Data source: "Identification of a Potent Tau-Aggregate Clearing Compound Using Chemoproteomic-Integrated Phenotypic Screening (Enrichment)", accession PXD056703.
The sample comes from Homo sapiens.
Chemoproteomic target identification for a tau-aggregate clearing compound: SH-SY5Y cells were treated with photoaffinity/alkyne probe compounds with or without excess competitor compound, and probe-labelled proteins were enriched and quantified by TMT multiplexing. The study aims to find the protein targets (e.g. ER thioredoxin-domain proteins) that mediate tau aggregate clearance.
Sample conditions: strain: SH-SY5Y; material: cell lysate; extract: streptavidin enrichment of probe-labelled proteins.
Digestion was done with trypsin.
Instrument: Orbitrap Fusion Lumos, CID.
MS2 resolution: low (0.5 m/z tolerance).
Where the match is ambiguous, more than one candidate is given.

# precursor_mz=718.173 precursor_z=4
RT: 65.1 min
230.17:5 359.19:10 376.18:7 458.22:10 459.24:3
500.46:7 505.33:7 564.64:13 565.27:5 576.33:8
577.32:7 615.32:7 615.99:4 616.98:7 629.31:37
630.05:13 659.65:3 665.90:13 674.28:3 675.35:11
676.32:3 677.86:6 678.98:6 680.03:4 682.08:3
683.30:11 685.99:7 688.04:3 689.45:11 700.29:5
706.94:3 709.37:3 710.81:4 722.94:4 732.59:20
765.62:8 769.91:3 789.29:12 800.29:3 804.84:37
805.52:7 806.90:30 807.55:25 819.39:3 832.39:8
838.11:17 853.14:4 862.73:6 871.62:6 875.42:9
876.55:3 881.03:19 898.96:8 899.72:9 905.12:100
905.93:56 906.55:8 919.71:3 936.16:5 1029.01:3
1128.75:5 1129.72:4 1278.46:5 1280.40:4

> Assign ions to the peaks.
y1: 376.18
y2: 505.33
y3: 576.33
y4: 675.35
y6: 875.42
y7 2+: 616.98
y11 2+: 806.90
y12 2+: 871.62
y13 2+: 936.16
y16 3+: 804.84
y17 3+: 838.11
b1: 359.19
b2: 458.22
b6: 1128.75
b6 2+: 564.64
b7 2+: 629.31
b8 2+: 677.86
b10 2+: 769.91
b11 2+: 819.39
b12 3+: 665.90
b13 3+: 689.45
b14 3+: 732.59
b15 3+: 765.62
b16 3+: 789.29
b2 isotope: 459.24
y4 isotope: 676.32
y6 isotope: 876.55
b6 isotope: 1129.72

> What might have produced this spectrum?
[TMT6plex]-EVPSK[TMT6plex]EEPSPVK[TMT6plex]AEVAEK[TMT6plex] (0.99)

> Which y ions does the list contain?
y1, y2, y3, y4, y6, y7, y11, y12, y13, y16 and y17.

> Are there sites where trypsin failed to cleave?
2 in total, after K5 and K12.

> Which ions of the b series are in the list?
b1, b2, b6, b7, b8, b10, b11, b12, b13, b14, b15 and b16.

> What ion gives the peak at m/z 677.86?
For m/z 677.86, the assignment is b8 2+: the first 8 residues (EVPSKEEP), charge 2+.